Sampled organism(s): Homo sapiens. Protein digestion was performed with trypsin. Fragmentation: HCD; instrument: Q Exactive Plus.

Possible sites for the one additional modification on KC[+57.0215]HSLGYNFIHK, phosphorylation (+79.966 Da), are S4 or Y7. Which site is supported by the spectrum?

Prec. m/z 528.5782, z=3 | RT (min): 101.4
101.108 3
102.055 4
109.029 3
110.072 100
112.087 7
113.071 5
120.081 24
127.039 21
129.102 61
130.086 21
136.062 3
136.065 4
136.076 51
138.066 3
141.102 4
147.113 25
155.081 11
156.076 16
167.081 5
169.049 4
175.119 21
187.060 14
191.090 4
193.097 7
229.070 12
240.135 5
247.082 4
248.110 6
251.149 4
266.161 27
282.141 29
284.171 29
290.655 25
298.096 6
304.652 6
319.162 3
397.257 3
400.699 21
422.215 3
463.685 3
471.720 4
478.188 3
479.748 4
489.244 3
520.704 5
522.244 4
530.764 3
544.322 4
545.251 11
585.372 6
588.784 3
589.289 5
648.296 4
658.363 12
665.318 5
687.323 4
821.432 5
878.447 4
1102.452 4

Supporting ion data: y6 at 821.432 and y7 at 878.447. Fit: S4, not Y7. The peptide is KC[+57.0215]HS[+79.9663]LGYNFIHK; the site is S4.

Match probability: 99%
Ions assigned: 101.108 a1, 110.072 imm. H, 120.081 imm. F, 129.102 y1-H2O, 130.086 y1-NH3, 136.065 b2-H2O 2+, 136.076 imm. Y, 147.113 y1, 248.110 b4-H3PO4 2+, 251.149 internal IH, 266.161 y2-H2O, 284.171 y2, 298.096 internal C[+57.0215]H, 304.652 b5-H3PO4 2+, 397.257 y3, 463.685 b7 2+, 471.720 b8-H3PO4 2+, 520.704 b8 2+, 544.322 y4, 545.251 b9-H3PO4 2+, 648.296 y10 2+, 658.363 y5, 665.318 b6-H3PO4, 821.432 y6, 878.447 y7